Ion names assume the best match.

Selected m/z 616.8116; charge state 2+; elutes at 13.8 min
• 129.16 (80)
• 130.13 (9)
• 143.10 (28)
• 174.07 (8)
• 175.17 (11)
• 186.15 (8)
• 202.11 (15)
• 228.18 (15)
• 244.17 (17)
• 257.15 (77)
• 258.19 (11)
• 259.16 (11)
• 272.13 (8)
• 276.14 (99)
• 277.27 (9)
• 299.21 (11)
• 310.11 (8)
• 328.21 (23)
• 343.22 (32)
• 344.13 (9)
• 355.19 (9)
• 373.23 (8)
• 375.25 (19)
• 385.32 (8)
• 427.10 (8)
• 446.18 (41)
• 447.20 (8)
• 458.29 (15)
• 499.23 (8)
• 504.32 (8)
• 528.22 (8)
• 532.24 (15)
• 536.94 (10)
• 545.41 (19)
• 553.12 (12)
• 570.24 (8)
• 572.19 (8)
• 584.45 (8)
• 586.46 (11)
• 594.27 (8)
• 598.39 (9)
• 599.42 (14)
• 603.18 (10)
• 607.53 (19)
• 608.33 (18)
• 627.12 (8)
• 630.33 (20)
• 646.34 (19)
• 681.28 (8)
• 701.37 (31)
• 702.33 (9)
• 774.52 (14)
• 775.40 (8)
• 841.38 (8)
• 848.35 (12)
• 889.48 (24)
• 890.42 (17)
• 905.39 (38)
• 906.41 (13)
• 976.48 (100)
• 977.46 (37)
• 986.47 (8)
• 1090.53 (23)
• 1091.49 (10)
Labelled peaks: 276.14: y2; 375.25: y3; 446.18: y4; 545.41: y5; 646.34: y6; 774.52: y7; 889.48: y8; 976.48: y9; 1090.53: y10; 143.10: b2; 257.15: b3; 344.13: b4; 259.16: y2-17; 570.24: b6-17; 841.38: b9-17; 447.20: y4 13C; 775.40: y7 13C; 890.42: y8 13C; 977.46: y9 13C; 1091.49: y10 13C
Matches: {"AANSDQTVAVKE": 0.99}
Modifications: none; Elemental formula: C50H85N15O21; Explained intensity: 48%; From protein: Brain abundant membrane attached signal protein 1 (BASP1, A0A8D0PSH7); Protein positions: 217-228; Species: Sus scrofa; Neutral mass: 1231.609 Da; Specificity: one end was not made by the enzyme

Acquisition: organism=Sus scrofa domesticus. Digestion enzyme: trypsin. Ions fragmented via HCD. Low-resolution MS/MS; allow 0.5 m/z on fragment masses.